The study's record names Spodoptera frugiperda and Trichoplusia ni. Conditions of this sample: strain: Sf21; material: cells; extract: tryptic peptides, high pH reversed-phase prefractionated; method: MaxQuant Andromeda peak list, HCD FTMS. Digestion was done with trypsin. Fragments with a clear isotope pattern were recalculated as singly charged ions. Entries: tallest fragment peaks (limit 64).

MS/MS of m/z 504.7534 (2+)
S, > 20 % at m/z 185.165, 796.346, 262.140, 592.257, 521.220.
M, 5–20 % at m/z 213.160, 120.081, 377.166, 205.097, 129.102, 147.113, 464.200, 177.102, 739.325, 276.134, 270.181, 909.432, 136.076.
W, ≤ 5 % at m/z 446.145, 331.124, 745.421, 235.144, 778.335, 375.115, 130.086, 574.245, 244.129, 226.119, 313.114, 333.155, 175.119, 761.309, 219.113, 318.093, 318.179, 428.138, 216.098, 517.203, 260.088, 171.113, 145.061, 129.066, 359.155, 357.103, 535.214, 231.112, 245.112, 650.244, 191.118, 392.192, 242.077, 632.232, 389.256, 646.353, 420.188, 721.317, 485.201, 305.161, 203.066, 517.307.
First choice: VIGFAGSDDK
Confidence in the match: 99%
Modifications: none | Chemical formula: C44H69N11O16 | Precursor error: -0.1 ppm | Bonds covered: 9 of 9 | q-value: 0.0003 | Residues whose order the peaks leave open: none
Fragment annotation: 120.08 (immonium F) | 129.07 (int. AG) | 129.10 (y1-18) | 130.09 (y1-17) | 145.06 (int. GS) | 147.11 (y1) | 171.11 (int. IG) | 177.10 (int. GF-28) | 185.17 (a2) | 191.12 (int. FA-28) | 203.07 (int. SD) | 205.10 (int. GF) | 213.16 (b2) | 216.10 (int. AGS) | 219.11 (int. FA) | 242.08 (int. GSD-18) | 244.13 (y2-18) | 245.11 (y2-17) | 260.09 (int. GSD) | 262.14 (y2) | 270.18 (b3) | 276.13 (int. GFA) | 318.09 (int. SDD) | 318.18 (int. IGF) | 331.12 (int. AGSD) | 333.16 (int. GFAG) | 359.16 (y3-18) | 375.12 (int. GSDD) | 377.17 (y3) | 464.20 (y4) | 521.22 (y5) | 574.25 (y6-18) | 592.26 (y6) | 721.32 (y7-18) | 739.33 (y7) | 778.34 (y8-18) | 796.35 (y8) | 909.43 (y9)